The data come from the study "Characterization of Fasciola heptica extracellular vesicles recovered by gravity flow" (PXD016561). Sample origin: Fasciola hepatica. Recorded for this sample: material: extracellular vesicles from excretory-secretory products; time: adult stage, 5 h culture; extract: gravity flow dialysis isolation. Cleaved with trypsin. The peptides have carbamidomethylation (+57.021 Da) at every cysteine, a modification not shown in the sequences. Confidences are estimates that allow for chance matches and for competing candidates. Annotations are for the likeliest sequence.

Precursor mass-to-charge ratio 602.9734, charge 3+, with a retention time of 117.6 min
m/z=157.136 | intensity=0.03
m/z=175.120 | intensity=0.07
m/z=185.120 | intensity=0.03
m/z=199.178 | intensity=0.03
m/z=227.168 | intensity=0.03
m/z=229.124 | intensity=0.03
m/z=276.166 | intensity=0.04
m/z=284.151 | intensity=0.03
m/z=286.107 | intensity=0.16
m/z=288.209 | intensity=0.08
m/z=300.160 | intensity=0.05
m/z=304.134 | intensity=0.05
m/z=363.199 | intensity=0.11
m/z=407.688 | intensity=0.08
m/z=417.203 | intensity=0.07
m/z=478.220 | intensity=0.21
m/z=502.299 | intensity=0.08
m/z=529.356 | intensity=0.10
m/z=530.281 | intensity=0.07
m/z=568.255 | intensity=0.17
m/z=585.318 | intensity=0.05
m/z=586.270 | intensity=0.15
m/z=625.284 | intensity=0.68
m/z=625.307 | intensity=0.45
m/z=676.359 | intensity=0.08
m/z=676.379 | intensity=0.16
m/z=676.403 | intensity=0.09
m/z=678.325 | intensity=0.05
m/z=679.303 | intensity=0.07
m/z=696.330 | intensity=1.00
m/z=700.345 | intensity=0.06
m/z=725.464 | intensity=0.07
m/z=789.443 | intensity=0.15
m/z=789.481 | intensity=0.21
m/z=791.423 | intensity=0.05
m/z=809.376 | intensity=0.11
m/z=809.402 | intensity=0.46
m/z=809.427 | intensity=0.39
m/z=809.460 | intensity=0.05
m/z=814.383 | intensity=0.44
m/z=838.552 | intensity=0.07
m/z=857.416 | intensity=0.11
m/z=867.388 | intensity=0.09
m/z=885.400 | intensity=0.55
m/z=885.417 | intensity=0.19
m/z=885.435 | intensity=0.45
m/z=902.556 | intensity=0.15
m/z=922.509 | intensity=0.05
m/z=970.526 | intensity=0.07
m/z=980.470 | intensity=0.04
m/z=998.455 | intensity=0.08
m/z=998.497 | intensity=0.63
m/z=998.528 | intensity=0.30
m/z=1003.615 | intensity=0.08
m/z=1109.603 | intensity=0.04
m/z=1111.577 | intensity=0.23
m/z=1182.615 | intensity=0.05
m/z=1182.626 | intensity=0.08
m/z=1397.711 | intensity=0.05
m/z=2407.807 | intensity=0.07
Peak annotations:
ion	m/z
y1 +R	175.12
y2 +T	276.17
y3 +S	363.20
y4 +D	478.22
y5 +F	625.28
y6 +A	696.33
y7 +L	809.43
y8 +I	922.51
b5	586.27
b7 +ID	814.38
b7++	407.69
b8 +A	885.42
b9 +I	998.50
b10 +L	1111.58
b11 +A	1182.62
y6-H2O	678.33
y6-NH3	679.30
b5-H2O	568.26
b8-H2O	867.39
b9-H2O	980.47
a8	857.42
Interpretation: HAEFTIDAILAFDSTR (almost certain)
Modifications: none | Formula: C81H123N21O26 | Theoretical neutral mass: 1805.8948 Da | Mass error: +2.0 ppm | Bonds covered: 10 of 15 | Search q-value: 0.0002 | Protein: Phospholipid-transporting ATPase (D915_003015, A0A4E0S190) | Protein positions: 1817-1832 | Precursor neutral mass: 1805.898 Da | Order not shown by the fragments: H1-T5, I6-D7